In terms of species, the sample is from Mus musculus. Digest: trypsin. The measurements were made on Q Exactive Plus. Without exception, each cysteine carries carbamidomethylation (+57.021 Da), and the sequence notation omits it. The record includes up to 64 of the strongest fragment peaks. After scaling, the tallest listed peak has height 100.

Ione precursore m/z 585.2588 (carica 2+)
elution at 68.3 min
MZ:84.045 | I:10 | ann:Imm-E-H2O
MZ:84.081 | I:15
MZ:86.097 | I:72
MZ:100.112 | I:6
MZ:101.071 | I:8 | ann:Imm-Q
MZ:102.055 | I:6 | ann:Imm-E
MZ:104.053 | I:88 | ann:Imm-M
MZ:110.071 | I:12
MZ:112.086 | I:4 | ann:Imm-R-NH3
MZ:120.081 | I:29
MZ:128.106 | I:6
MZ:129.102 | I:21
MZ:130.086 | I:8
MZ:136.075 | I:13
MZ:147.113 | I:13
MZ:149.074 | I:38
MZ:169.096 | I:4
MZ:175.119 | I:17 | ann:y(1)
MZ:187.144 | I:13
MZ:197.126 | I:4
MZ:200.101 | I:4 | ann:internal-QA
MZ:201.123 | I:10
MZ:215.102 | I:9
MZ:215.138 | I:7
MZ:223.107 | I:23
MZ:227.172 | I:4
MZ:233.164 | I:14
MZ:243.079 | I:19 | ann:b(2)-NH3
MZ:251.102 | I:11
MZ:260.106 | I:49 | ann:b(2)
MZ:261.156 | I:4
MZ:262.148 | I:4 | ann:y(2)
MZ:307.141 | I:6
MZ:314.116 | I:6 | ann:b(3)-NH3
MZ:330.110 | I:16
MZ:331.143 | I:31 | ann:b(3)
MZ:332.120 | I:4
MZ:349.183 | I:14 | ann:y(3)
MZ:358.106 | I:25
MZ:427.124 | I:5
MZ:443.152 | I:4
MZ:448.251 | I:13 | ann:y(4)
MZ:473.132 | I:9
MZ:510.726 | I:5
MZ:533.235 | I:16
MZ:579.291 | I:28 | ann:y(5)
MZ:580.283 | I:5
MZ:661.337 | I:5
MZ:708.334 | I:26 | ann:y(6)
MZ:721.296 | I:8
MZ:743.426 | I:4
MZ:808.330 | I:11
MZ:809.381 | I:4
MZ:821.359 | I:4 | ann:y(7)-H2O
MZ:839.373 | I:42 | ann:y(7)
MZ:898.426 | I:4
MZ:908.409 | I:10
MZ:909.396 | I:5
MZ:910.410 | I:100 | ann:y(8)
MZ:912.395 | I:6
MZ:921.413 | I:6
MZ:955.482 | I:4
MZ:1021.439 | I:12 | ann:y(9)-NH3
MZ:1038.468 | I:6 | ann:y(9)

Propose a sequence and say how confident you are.
MQAMEMVSSR
ID confidence: 0.99

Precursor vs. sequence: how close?
The expected m/z is 585.2592, making the error -0.7 ppm.

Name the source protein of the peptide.
[F-actin]-monooxygenase MICAL3 (Mical3, Q8CJ19), residues 1616 to 1625.

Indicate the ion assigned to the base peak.
The ion y(8) accounts for m/z 910.410: the last 8 residues (AMEMVSSR), charge 1+.